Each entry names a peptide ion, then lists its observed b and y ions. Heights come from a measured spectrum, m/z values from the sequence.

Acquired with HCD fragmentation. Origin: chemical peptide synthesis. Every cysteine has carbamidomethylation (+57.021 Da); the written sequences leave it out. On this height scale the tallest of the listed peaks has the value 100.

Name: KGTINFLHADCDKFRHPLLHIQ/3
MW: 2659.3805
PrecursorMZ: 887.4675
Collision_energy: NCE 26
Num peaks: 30
147.076 56 y1
186.124 9 b2
260.160 50 y2
287.171 6 b3
397.219 76 y3
400.255 12 b4
510.303 21 y4
514.298 9 b5
644.885 50 y10++
661.367 9 b6
720.440 21 y6
750.867 12 b13++
774.451 18 b7
782.414 56 y12++
875.446 38 y14++
902.452 18 b15++
911.510 21 b8
943.976 50 y15++
970.981 41 b16++
982.547 12 b9
1000.518 29 y16++
1074.052 29 y17++
1076.049 47 b18++
1097.574 21 b10
1131.073 38 y18++
1132.591 100 b19++
1187.615 21 y19++
1201.121 56 b20++
1257.604 12 b11
1266.650 18 y21++

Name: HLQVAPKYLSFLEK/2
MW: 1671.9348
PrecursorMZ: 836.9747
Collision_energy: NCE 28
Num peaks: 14
147.113 8 y1
251.150 100 b2
276.155 15 y2
379.209 23 b3
478.277 38 b4
549.314 54 b5
711.903 23 y12++
763.922 15 b13++
768.445 31 y13++
1124.635 54 y9
1195.672 54 y10
1294.741 31 y11
1397.794 15 b12
1422.799 69 y12

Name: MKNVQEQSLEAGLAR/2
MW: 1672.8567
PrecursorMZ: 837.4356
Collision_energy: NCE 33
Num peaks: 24
175.119 17 y1
246.156 9 y2
260.143 42 b2
359.240 2 y3
374.186 48 b3
416.262 15 y4
473.254 20 b4
487.299 35 y5
601.313 10 b5
616.341 23 y6
729.425 19 y7
730.355 4 b6
771.915 27 y14++
816.457 50 y8
858.414 4 b7
944.516 51 y9
1058.530 3 b9
1073.559 79 y10
1187.573 3 b10
1201.617 100 y11
1258.610 1 b11
1300.686 50 y12
1414.729 61 y13
1542.823 1 y14

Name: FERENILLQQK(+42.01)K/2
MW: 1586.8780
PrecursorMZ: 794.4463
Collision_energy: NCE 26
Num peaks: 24
147.113 23 y1
277.118 3 b2
317.218 62 y2
433.219 7 b3
445.277 33 y3
451.740 3 b7++
562.262 3 b4
572.311 4 b9++
573.336 41 y4
636.341 2 b10++
656.391 33 y10++
676.305 12 b5
686.420 38 y5
721.394 36 b11++
789.389 37 b6
799.504 30 y6
902.473 67 b7
912.588 4 y7
1015.557 100 b8
1026.631 3 y8
1143.616 63 b9
1155.673 3 y9
1271.674 58 b10
1441.780 33 b11

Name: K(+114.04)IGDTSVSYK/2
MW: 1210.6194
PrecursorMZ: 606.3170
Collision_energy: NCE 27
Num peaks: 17
147.113 5 y1
310.176 5 y2
356.229 22 b2
397.208 11 y3
413.251 2 b3
496.277 2 y4
528.278 3 b4
583.309 4 y5
629.325 1 b5
684.356 9 y6
716.357 1 b6
799.383 5 y7
815.426 4 b7
856.405 100 y8
902.458 3 b8
969.489 12 y9
1065.521 3 b9

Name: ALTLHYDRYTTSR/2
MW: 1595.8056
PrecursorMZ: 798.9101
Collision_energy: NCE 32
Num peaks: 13
175.119 83 y1
185.128 31 b2
286.176 82 b3
392.209 10 y6++
536.319 48 b5
599.784 42 y9++
627.310 48 y5
656.326 28 y10++
699.382 31 b6
706.849 30 y11++
783.411 100 y6
814.409 94 b7
1422.701 25 b12

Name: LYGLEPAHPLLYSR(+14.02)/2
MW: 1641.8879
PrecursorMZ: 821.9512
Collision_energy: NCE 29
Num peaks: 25
189.135 3 y1
277.155 7 b2
334.176 24 b3
439.230 4 y3
447.260 5 b4
450.259 8 y7++
534.303 41 y9++
552.314 2 y4
576.303 10 b5
598.825 8 y10++
655.367 5 y11++
665.398 1 y5
683.878 24 y12++
684.372 7 b12++
744.393 2 b7
762.451 49 y6
765.409 11 y13++
881.452 13 b8
899.510 13 y7
970.547 4 y8
1067.600 100 y9
1196.642 20 y10
1309.726 1 y11
1366.748 9 y12
1367.736 4 b12

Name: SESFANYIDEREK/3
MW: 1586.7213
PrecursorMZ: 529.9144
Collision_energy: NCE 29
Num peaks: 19
147.113 5 y1
217.082 39 b2
281.153 2 y4++
304.114 5 b3
338.667 1 y5++
395.209 2 y6++
432.257 5 y3
476.740 6 y7++
533.762 16 y8++
561.299 22 y4
569.280 40 y9++
642.815 23 y10++
676.326 36 y5
686.331 100 y11++
750.852 4 y12++
789.410 26 y6
952.473 17 y7
1066.516 14 y8
1137.553 14 y9

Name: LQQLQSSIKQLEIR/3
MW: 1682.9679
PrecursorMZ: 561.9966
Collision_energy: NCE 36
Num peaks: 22
175.119 25 y1
242.150 86 b2
288.203 76 y2
370.208 24 b3
393.745 15 y6++
417.246 24 y3
450.287 2 y7++
483.293 3 b4
493.803 6 y8++
530.330 39 y4
537.319 29 y9++
601.349 23 y10++
657.891 37 y11++
658.388 100 y5
721.920 23 y12++
785.949 4 y13++
786.483 82 y6
899.567 27 y7
986.599 38 y8
1073.631 79 y9
1201.690 42 y10
1314.774 7 y11

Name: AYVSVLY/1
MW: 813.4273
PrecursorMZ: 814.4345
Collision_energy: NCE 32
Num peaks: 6
182.081 5 y1
235.108 100 b2
295.165 22 y2
334.176 43 b3
421.208 33 b4
520.277 6 b5